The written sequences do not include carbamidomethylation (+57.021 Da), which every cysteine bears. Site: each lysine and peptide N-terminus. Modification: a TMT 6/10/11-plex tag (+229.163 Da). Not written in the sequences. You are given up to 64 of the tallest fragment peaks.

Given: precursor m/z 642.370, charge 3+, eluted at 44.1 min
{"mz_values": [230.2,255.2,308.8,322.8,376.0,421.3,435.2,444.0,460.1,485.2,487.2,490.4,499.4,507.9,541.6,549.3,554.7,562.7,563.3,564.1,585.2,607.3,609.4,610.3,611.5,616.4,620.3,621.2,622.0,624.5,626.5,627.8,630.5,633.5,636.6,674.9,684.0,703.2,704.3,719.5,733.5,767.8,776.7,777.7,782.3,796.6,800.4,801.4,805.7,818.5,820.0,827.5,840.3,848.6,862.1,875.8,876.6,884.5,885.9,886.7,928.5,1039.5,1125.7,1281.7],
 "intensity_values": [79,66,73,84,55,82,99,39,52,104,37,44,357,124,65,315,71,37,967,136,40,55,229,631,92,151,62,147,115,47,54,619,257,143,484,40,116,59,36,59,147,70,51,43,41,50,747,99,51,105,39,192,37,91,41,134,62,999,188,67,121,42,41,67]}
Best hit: GKPQQQPSGVSTPR
Estimated probability: 0.99
Monoisotopic mass: 1924.0896 Da | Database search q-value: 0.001 | Taxon: Paratrimastix pyriformis | Measured neutral mass: 1924.088 Da | Residues the ladder does not order: P3-Q4, P7-S8, S11-T12, P13-R14
Labelled peaks: y2-17 255.2 | y6(2+) 308.8 | b2(2+) 322.8 | b4(2+) 435.2 | y4 460.1 | b5(2+) 499.4 | b6(2+) 563.3 | y6 616.4 | b2-18 626.5 | prec-18(3+) 636.6 | b9(2+) 684.0 | b10(2+) 733.5 | y8 800.4 | y8 iso1 801.4 | b12-18(2+) 818.5 | y13(2+) 820.0 | b12(2+) 827.5 | y9 928.5 | b6 1125.7 | y12 1281.7

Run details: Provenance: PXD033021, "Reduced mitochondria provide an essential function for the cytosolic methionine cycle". Sampled organism(s): Paratrimastix pyriformis. Sample conditions: material: cells; tmt channels: differential centrifugation subcellular fractions (LOPIT). Proteins were cut into peptides with trypsin. Acquired on Orbitrap Fusion with CID. Fragment tolerance: 0.5 m/z.